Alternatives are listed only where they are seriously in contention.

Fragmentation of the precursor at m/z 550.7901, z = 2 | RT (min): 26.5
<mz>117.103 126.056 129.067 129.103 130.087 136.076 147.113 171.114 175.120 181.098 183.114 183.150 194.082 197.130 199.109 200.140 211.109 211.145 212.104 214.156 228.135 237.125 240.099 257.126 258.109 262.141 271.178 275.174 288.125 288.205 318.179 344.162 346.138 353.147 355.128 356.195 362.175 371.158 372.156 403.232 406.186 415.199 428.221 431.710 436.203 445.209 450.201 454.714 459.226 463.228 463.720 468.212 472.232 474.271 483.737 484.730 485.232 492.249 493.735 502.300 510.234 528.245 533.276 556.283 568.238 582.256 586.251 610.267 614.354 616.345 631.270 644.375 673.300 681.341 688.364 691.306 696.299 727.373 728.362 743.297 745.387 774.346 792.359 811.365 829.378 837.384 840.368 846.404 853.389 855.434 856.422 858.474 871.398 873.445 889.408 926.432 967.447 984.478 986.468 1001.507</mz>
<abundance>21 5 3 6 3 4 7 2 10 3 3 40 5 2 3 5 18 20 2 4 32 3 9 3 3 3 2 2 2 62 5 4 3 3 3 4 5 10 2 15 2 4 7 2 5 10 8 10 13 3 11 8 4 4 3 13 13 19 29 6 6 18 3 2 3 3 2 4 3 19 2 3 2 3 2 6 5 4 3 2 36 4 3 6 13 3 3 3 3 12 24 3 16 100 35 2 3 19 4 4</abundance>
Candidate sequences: {"VQQENVDLR": "99%"}
Modifications: none
Calculated monoisotopic mass: 1099.5622 Da
Precursor mass error: +3.1 ppm
Intensity explained: 47%
Cleavages seen: 8 of 8
Marked peaks: y1 175.120 | a2 200.140 | b2-17 211.109 | b2 228.135 | int. QE-18 240.099 | int. QQ 257.126 | int. QE 258.109 | y2-17 271.178 | y2 288.205 | b3 356.195 | y3 403.232 | y7-18^2+ 428.221 | b4-17 468.212 | y8-18^2+ 492.249 | y4 502.300 | b5-17 582.256 | y5 616.345 | y6-18 727.373 | y6-17 728.362 | y6 745.387 | y7-18 855.434 | y7-17 856.422 | y7 873.445 | y8-17 984.478 | y8 1001.507

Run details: The peptides result from digestion with trypsin. Instrument for these spectra: Orbitrap Fusion Lumos.